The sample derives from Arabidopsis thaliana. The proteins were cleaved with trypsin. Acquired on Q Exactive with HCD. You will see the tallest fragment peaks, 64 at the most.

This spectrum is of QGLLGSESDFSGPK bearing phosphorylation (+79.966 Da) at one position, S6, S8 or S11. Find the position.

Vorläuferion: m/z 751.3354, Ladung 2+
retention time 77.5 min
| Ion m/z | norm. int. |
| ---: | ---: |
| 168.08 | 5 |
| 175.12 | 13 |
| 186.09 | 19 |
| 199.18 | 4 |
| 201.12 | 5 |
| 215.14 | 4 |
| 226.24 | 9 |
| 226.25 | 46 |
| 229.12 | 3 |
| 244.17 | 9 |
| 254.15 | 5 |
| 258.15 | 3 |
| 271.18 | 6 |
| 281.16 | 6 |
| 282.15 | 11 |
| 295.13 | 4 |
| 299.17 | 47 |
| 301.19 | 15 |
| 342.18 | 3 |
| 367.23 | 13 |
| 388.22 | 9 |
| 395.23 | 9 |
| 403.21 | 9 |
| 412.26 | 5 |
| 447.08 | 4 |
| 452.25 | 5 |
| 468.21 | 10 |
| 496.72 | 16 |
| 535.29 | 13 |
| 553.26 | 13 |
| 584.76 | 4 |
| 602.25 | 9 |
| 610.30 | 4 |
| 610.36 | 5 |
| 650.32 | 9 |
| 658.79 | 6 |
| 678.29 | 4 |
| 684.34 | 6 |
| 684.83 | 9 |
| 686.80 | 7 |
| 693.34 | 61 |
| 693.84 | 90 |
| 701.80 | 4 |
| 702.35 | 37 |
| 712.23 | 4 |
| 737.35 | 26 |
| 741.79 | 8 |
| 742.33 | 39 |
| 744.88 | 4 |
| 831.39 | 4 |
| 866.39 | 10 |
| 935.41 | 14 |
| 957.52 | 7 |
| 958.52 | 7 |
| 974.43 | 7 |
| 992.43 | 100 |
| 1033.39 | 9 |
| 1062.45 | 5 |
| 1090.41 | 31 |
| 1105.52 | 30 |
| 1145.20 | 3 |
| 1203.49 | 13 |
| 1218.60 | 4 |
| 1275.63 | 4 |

S6 is the modified position, so the peptide reads QGLLGS[+79.9663]ESDFSGPK. Agreement with y_7 at 737.35 and y_8 at 866.39 is found for S6 but not for S8. Compatible with y_5 at 535.29, y_7 at 737.35 and y_8 at 866.39: S6. Not compatible: S11.

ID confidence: almost certain, 99%
Peak annotations: 168.08 [b_2-H2O]; 186.09 [b_2]; 244.17 [y_2]; 271.18 [a_3]; 281.16 [b_3-H2O]; 282.15 [b_3-NH3]; 299.17 [b_3]; 301.19 [y_3]; 388.22 [y_4]; 395.23 [b_4-NH3]; 412.26 [b_4]; 452.25 [b_5-NH3]; 468.21 [y_9-H3PO4 2+]; 496.72 [y_10-H3PO4 2+]; 535.29 [y_5]; 553.26 [y_11-H3PO4 2+]; 602.25 [y_11 2+]; 650.32 [y_6]; 658.79 [y_12 2+]; 702.35 [parent-H3PO4 2+]; 737.35 [y_7]; 742.33 [parent-H2O 2+]; 866.39 [y_8]; 935.41 [y_9-H3PO4]; 992.43 [y_10-H3PO4]; 1033.39 [y_9]; 1090.41 [y_10]; 1105.52 [y_11-H3PO4]; 1203.49 [y_11]; 1218.60 [y_12-H3PO4]; 1275.63 [y_13-H3PO4]